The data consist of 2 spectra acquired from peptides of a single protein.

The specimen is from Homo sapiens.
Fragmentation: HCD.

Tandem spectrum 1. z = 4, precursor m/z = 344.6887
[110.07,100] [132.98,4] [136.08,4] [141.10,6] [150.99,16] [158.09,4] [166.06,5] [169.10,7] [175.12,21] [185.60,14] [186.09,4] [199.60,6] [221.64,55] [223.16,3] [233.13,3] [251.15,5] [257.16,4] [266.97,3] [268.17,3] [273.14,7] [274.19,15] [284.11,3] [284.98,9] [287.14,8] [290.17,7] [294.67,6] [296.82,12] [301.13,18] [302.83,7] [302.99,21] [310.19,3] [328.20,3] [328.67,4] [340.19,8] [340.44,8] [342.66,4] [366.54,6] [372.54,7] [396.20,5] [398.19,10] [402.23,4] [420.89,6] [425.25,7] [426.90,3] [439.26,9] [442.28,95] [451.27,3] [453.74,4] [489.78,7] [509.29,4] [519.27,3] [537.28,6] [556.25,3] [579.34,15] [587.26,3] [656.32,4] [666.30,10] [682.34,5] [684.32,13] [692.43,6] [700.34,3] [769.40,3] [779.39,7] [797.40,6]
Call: PYHTGQLHPAVR (near certain, 99%)
Annotated peaks:
[110.07,100] [imm. H] [132.98,4] [unknown] [136.08,4] [imm. Y] [141.10,6] [int PA-CO] [150.99,16] [unknown] [158.09,4] [y1-NH3] [166.06,5] [unknown] [169.10,7] [int PA] [175.12,21] [y1] [185.60,14] [unknown] [186.09,4] [int GQ] [199.60,6] [b3 2+] [221.64,55] [y4 2+] [223.16,3] [int LH-CO] [233.13,3] [a2] [251.15,5] [int LH] [257.16,4] [y2-NH3] [266.97,3] [unknown] [268.17,3] [int PAV] [273.14,7] [int YH-CO] [274.19,15] [y2] [284.11,3] [unknown] [284.98,9] [unknown] [287.14,8] [unknown] [290.17,7] [y5 2+] [294.67,6] [unknown] [296.82,12] [unknown] [301.13,18] [int YH] [302.83,7] [unknown] [302.99,21] [unknown] [310.19,3] [unknown] [328.20,3] [y3-NH3] [328.67,4] [unknown] [340.19,8] [precursor-H2O 4+] [340.44,8] [precursor-H2O 4+ 13C] [342.66,4] [b6 2+] [366.54,6] [unknown] [372.54,7] [y10 3+] [396.20,5] [unknown] [398.19,10] [b3] [402.23,4] [y7-NH3 2+] [420.89,6] [unknown] [425.25,7] [y4-NH3] [426.90,3] [y11 3+] [439.26,9] [y8 2+] [442.28,95] [y4] [451.27,3] [unknown] [453.74,4] [unknown] [489.78,7] [y9 2+] [509.29,4] [unknown] [519.27,3] [unknown] [537.28,6] [unknown] [556.25,3] [b5] [579.34,15] [y5] [587.26,3] [unknown] [656.32,4] [unknown] [666.30,10] [b6-H2O] [682.34,5] [unknown] [684.32,13] [b6] [692.43,6] [y6] [700.34,3] [unknown] [769.40,3] [unknown] [779.39,7] [b7-H2O] [797.40,6] [b7]

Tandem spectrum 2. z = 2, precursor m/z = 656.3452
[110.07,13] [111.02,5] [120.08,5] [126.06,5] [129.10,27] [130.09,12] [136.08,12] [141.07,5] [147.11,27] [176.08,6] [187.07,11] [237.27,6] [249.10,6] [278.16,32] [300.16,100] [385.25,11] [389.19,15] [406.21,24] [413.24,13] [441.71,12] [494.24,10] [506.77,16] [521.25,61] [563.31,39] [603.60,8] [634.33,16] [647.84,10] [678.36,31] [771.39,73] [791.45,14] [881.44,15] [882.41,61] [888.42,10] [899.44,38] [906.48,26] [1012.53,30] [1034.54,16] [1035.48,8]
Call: ADLLQHIN[Deamidated]QMK (near certain, 99%)
Annotated peaks:
[110.07,13] [imm. H] [111.02,5] [unknown] [120.08,5] [unknown] [126.06,5] [unknown] [129.10,27] [y1-H2O] [130.09,12] [y1-NH3] [136.08,12] [unknown] [141.07,5] [unknown] [147.11,27] [y1] [176.08,6] [unknown] [187.07,11] [b2] [237.27,6] [unknown] [249.10,6] [unknown] [278.16,32] [y2] [300.16,100] [b3] [385.25,11] [a4] [389.19,15] [y3-NH3] [406.21,24] [y3] [413.24,13] [b4] [441.71,12] [y7-NH3 2+] [494.24,10] [int QHIN[Deamidated]] [506.77,16] [y8 2+] [521.25,61] [y4] [563.31,39] [y9 2+] [603.60,8] [unknown] [634.33,16] [y5] [647.84,10] [precursor-NH3 2+] [678.36,31] [b6] [771.39,73] [y6] [791.45,14] [b7] [881.44,15] [unknown] [882.41,61] [y7-NH3] [888.42,10] [unknown] [899.44,38] [y7] [906.48,26] [b8] [1012.53,30] [y8] [1034.54,16] [b9] [1035.48,8] [unknown]

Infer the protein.
Receptor-type tyrosine-protein phosphatase U (PTPRU, Q92729).

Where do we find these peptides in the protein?
PYHTGQLHPAVR (864-875), ADLLQHINQMK (877-887).

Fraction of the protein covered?
In residues: 23 of 1446, or 2%.